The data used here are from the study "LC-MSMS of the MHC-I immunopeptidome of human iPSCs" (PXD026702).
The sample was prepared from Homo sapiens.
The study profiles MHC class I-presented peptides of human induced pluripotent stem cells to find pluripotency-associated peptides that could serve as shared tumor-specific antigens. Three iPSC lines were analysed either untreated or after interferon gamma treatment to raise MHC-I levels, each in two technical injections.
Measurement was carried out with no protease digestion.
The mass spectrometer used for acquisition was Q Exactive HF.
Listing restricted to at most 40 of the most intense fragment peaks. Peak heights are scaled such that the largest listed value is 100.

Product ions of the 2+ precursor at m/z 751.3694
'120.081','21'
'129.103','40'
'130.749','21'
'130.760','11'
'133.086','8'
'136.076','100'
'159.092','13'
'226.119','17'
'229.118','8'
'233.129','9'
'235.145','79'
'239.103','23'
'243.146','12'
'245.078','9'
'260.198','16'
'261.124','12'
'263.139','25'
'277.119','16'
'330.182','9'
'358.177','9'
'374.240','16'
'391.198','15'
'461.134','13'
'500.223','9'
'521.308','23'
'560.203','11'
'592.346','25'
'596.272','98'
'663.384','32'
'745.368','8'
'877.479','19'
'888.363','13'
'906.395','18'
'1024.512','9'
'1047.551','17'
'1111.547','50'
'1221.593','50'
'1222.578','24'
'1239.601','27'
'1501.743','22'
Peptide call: YVQSM[Oxidation]DVAAFNKI - 0.99
PTMs: oxidation on M5 | Monoisotopic mass: 1500.7283 Da | Matched intensity: 61% | Bond coverage: 9 of 12 | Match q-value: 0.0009 | Protein's organism: Homo sapiens | Measured neutral mass: 1500.724 Da | Order not fixed by the main ion series: Y1-V2, D6-V7, K12-I13
Annotation: 136.076 is imm(Y) | 235.145 is a(2) | 1221.593 is y(11)-H2O | 1111.547 is y(10) | 663.384 is y(6) | 1239.601 is y(11) | 592.346 is y(5) | 263.139 is b(2) | 1222.578 is y(11)-NH3 | 521.308 is y(4) | 1501.743 is p | 120.081 is imm(F) | 877.479 is y(8) | 1047.551 is y(10)-CH4SO | 260.198 is y(2) | 374.240 is y(3) | 391.198 is b(3) | 243.146 is internal-NK | 1024.512 is y(9)